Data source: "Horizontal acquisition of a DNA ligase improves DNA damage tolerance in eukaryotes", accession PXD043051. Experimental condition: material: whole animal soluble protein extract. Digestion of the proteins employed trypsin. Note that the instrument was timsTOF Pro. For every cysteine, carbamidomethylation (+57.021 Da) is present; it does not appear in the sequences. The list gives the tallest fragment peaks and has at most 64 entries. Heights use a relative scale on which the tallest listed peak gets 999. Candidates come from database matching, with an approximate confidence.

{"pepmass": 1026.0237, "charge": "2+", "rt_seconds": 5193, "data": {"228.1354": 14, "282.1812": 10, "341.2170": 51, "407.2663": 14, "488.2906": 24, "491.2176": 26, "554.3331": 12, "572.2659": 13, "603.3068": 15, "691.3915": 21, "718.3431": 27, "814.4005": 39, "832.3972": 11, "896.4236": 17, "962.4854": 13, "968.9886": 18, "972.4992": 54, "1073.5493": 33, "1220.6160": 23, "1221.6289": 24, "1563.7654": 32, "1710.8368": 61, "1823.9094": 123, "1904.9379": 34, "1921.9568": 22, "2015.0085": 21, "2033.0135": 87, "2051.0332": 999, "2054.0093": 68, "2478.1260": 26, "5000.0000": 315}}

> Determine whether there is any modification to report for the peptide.
Nope.

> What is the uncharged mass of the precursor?
Take the m/z, subtract 1.00728, multiply what remains by 2, and you get 2050.033 Da.

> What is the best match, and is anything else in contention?
NLLFDDIFTGSHHFFLK
Confidence in the match: secure

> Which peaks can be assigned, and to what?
[(228.1354, "b2"), (341.2170, "b3"), (407.2663, "y3"), (488.2906, "b4"), (554.3331, "y4"), (603.3068, "b5"), (691.3915, "y5"), (718.3431, "b6"), (814.4005, "b7-NH3"), (896.4236, "b15++"), (968.9886, "y16++"), (972.4992, "y8"), (1073.5493, "y9"), (1220.6160, "y10"), (1221.6289, "y10 13C"), (1563.7654, "y13"), (1710.8368, "y14"), (1823.9094, "y15"), (1904.9379, "b16"), (2051.0332, "precursor")]

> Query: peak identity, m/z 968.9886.
The ion y16++ gives the peak at m/z 968.9886; it corresponds to the last 16 residues (LLFDDIFTGSHHFFLK), charge 2+.

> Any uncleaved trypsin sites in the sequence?
No missed cleavages.